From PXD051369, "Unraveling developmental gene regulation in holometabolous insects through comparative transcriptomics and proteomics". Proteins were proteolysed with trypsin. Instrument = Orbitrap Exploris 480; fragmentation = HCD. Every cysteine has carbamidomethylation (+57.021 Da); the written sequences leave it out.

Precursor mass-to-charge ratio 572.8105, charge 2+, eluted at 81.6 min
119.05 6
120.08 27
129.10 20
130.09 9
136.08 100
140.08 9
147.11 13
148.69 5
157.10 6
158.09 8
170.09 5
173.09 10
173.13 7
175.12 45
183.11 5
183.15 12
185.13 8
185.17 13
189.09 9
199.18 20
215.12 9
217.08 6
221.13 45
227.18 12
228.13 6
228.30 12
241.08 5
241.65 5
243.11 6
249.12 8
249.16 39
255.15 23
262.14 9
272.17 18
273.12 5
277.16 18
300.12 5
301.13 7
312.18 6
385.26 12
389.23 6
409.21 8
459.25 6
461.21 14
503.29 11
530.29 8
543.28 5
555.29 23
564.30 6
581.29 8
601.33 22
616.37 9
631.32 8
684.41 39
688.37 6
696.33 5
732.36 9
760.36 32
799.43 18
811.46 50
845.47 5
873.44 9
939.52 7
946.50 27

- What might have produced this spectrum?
  * (+42.01)-RFDGIEIPR (85%)

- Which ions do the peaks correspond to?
  175.12	y1
272.17	y2
385.26	y3
684.41	y6
799.43	y7
946.50	y8
461.21	b3
631.32	b5
760.36	b6
158.09	y1-NH3
255.15	y2-NH3
564.30	prec-NH3++
120.08	F immonium

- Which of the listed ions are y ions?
  y1, y2, y3, y6, y7 and y8.

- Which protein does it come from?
  Hemolin (A0A8R2R804), residues 1943 to 1951; it is shared, with other genes numbering 9.

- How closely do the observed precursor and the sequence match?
  Using the theoretical m/z of 572.8091, one obtains an error of +2.4 ppm.